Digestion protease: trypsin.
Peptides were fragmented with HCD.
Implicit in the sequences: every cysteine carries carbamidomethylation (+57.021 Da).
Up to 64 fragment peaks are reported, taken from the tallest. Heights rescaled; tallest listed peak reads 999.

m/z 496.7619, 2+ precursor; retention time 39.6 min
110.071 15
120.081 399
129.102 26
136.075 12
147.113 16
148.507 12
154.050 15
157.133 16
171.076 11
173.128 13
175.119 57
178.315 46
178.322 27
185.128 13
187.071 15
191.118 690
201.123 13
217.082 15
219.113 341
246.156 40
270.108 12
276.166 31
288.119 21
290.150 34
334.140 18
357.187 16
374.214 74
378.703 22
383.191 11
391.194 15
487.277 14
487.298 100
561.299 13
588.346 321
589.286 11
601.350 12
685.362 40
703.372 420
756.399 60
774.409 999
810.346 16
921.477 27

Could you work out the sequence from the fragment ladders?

From precursor m/z 496.7619 and charge 2+, the neutral mass comes to 991.509 Da.

y ladder, starting at 19.018 for water plus a proton, read from the C-terminus:
y1 175.119: +156.101 = R
y2 246.156: +71.037 = A
y3 374.214: +128.058 = Q
y4 487.298: +113.084 = L/I
y5 588.346: +101.048 = T
y6 703.372: +115.026 = D
y7 774.409: +71.037 = A
y8 921.477: +147.068 = F
Remaining mass between the last y ion and MH+: 71.04 = A

b series, read from the N-terminus, starting from a proton (1.007):
b2 219.113: +218.106 = a gap, perhaps A + F
b3 290.150: +71.037 = A

AFADTLQAR is the matched peptide, and its calculated mass is 991.509 Da. Note that the steps do not separate L from I.

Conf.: firm
Ions assigned: 120.081 imm(F), 175.119 y1, 187.071 internal AD, 191.118 a2, 217.082 internal DT, 219.113 b2, 246.156 y2, 270.108 internal ADT-H2O, 288.119 internal ADT, 290.150 b3, 334.140 internal FAD, 357.187 y3-NH3, 374.214 y3, 378.703 y7-H2O 2+, 487.298 y4, 588.346 y5, 685.362 y6-H2O, 703.372 y6, 756.399 y7-H2O, 774.409 y7, 921.477 y8